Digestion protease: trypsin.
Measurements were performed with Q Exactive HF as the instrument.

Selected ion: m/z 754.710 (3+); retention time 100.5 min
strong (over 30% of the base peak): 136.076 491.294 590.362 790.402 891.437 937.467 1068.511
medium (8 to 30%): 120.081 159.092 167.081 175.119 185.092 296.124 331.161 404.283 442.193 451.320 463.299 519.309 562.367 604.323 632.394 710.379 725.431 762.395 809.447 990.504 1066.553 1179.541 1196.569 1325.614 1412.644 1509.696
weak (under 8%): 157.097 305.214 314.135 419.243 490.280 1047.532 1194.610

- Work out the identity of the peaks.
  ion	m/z
y1	175.119
y3	419.243
y4	490.280
y5	604.323
y6	790.402
y7	937.467
y8	1068.511
y9	1196.569
y10	1325.614
y11	1412.644
y12	1509.696
b1	491.294
b2	590.362
b6	1066.553
b7	1194.610
y9-NH3	1179.541
a1	463.299
a2	562.367
a3	725.431
int. PS-CO	157.097
int. PS-H2O	167.081
int. PS	185.092
int. PSE-H2O	296.124
int. PSE	314.135
int. PSEQ	442.193
Imm-F	120.081
Imm-Y	136.076
Imm-W	159.092
tag ion	305.214

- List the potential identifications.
  (+304.21)-WVYPSEQMFWNAMLR (99%)